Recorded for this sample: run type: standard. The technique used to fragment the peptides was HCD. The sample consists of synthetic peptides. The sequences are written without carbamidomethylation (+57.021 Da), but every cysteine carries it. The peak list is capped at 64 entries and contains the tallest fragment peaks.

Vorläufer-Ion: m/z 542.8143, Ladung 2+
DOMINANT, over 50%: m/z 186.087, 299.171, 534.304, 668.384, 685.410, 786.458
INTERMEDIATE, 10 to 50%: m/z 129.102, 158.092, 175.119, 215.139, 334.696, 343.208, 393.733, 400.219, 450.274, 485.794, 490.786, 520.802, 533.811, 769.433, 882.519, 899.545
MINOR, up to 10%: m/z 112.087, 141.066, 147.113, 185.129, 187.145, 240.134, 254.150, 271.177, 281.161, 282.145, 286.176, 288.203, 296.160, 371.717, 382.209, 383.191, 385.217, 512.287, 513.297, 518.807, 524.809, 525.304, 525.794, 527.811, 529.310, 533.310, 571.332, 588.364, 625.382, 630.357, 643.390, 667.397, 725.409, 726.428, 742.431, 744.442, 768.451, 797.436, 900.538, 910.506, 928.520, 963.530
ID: NAITPGSRLR
P(correct): 99%
Modifications: none; Elemental formula: C45H81N17O14; Calculated monoisotopic mass: 1083.6149 Da; Precursor mass error: -0.8 ppm; Share of listed intensity explained: 81%; Observed mass: 1083.614 Da
Explained peaks:
| m/z | ion |
|---|---|
| 112.087 | Imm-R-NH3 |
| 158.092 | a2+ |
| 175.119 | y1+ |
| 185.129 | int AI |
| 186.087 | b2+ |
| 187.145 | int IT-CO |
| 215.139 | int IT |
| 271.177 | a3+ |
| 281.161 | b3-H2O+ |
| 282.145 | b3-NH3+ |
| 286.176 | int AIT |
| 288.203 | y2+ |
| 299.171 | b3+ |
| 334.696 | y6-NH3++ |
| 343.208 | y6++ |
| 382.209 | b4-H2O+ |
| 383.191 | b4-NH3+ |
| 385.217 | y7-NH3++ |
| 393.733 | y7++ |
| 400.219 | b4+ |
| 450.274 | y8++ |
| 485.794 | y9++ |
| 533.811 | precursor-H2O++ |
| 534.304 | precursor-NH3++ |
| 571.332 | y5-NH3+ |
| 588.364 | y5+ |
| 667.397 | y6-H2O+ |
| 668.384 | y6-NH3+ |
| 685.410 | y6+ |
| 768.451 | y7-H2O+ |
| 769.433 | y7-NH3+ |
| 786.458 | y7+ |
| 882.519 | y8-NH3+ |
| 899.545 | y8+ |
| 910.506 | b9+ |